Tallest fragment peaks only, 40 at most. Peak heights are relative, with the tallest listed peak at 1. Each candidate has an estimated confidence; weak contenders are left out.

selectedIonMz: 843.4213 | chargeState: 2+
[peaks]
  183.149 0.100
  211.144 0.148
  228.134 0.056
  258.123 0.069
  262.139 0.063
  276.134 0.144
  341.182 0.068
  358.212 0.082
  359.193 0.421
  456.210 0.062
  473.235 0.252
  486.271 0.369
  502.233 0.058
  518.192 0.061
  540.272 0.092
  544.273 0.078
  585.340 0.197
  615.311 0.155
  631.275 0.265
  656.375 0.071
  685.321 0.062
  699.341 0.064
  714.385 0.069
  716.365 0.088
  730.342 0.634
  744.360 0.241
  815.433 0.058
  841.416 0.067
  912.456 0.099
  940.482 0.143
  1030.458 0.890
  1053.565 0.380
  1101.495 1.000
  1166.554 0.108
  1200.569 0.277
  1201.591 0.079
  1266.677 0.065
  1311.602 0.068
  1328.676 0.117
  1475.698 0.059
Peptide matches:
- PLFQVAWNDAANPDK	99%
Mods: none; Formula: C77H112N20O23; Error: +4.2 ppm; Intensity explained: 71%; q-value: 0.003; Protein: Acetyl-CoA carboxylase (ACC1, Q00955); Location: 1637-1651; Observed mass: 1684.828 Da; Termini: one end was not made by the enzyme; Stretches of unproven order: P1-L2, W7-N8, D14-K15
Fragment matches: a2 = 183.149, b2 = 211.144, internal-QV = 228.134, internal-AW = 258.123, y2 = 262.139, internal-FQ = 276.134, y3-H2O = 341.182, b3 = 358.212, y3 = 359.193, y4-NH3 = 456.210, y4 = 473.235, b4 = 486.271, y5 = 544.273, b5 = 585.340, y6 = 615.311, b6 = 656.375, y7 = 730.342, y9 = 1030.458, y10 = 1101.495, y11 = 1200.569, y12-NH3 = 1311.602, y13 = 1475.698

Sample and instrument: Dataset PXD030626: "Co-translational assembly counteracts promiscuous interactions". Origin (species): Saccharomyces cerevisiae. The study asks whether structural motifs in yeast nucleoporins drive co-translational assembly of nuclear pore subcomplexes. Quantitative mass spectrometry of StrepII-tagged Nsp1 pull-downs compared complex composition between Nup57 wild-type and Nup57 mutant strains (alpha-beta domain deletion and CCS1 chimeras with Nup82). Enzyme: trypsin. MS used: Orbitrap Fusion Lumos. Peaks come from MaxQuant's processed lists, in which most multiply charged fragments are given as 1+.